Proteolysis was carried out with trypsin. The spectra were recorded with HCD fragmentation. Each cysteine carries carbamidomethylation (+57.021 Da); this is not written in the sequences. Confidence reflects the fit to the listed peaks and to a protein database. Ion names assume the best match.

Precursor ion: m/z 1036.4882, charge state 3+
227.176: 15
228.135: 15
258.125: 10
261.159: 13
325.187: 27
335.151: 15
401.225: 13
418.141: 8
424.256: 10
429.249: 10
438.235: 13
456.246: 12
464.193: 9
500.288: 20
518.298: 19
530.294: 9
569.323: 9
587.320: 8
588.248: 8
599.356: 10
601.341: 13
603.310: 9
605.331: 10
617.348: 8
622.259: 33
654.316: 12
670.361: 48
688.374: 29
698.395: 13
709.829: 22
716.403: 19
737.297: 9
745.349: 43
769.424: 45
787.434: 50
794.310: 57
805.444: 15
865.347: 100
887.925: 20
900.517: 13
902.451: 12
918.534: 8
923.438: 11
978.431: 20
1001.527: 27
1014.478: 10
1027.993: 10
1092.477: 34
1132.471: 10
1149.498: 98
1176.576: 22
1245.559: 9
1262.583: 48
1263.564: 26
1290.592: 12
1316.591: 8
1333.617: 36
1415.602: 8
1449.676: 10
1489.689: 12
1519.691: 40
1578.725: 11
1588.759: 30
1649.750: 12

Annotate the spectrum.
865.347 y8+, 1149.498 y11+, 794.310 y7+, 787.434 b7+, 1262.583 y12+, 745.349 b13++, 1519.691 y14+, 1333.617 y13+, 1092.477 y10+, 622.259 y5+, 1588.759 b14+, 1001.527 b9+, 709.829 b12++, 978.431 y9+, 887.925 b15++, 335.151 y2+, 227.176 b2+, 228.135 internal-NI, 1489.689 b13+, 902.451 b8+, 1290.592 b11+, 923.438 b16++, 1132.471 y11-NH3+, 258.125 internal-WA, 1245.559 y12-NH3+, 464.193 y3+, 737.297 y6+, 1316.591 y13-NH3+, 418.141 internal-CEQ

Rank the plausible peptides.
LLSSEKEDVCEQAVWALGNIAGDSAECR (high)

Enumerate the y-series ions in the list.
y2, y3, y5, y6, y7, y8, y9, y10, y11, y12, y13 and y14.

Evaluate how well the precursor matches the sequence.
The deviation from the calculated m/z of 1036.4851 is +3.0 ppm.

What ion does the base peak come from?
m/z 865.347 is identified as y8+, representing the last 8 residues (AGDSAECR), charge 1+.

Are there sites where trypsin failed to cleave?
Missed sites: 1, after K6.